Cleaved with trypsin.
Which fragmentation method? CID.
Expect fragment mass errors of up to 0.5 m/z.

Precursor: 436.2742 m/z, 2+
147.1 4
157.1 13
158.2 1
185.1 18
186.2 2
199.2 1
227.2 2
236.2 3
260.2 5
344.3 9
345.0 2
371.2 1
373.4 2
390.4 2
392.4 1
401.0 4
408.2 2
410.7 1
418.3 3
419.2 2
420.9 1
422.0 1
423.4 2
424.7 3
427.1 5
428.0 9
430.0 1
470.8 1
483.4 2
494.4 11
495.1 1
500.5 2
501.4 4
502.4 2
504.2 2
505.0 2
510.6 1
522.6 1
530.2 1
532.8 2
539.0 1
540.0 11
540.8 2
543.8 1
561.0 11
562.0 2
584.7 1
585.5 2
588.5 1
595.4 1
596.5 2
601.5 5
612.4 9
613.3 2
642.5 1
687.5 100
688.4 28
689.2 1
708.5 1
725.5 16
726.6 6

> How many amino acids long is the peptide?
It has 7 residues.

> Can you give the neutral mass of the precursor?
The value is 870.534 Da, the product of (m/z − 1.00728) and 2.

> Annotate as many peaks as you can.
147.1 y1, 157.1 a2, 185.1 b2, 260.2 y2, 344.3 y5++, 401.0 y6++, 483.4 y4-H2O, 501.4 y4, 502.4 y4 iso1, 612.4 b5, 613.3 b5 iso1, 687.5 y5, 688.4 y5 iso1, 725.5 b6, 726.6 b6 iso1

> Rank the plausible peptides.
AIWQLIK [0.99]

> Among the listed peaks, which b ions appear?
b2, b5 and b6.

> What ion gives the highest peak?
m/z 687.5 = y5; the last 5 residues (WQLIK), charge 1+.

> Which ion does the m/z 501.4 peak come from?
The ion y4 accounts for m/z 501.4: the last 4 residues (QLIK), charge 1+.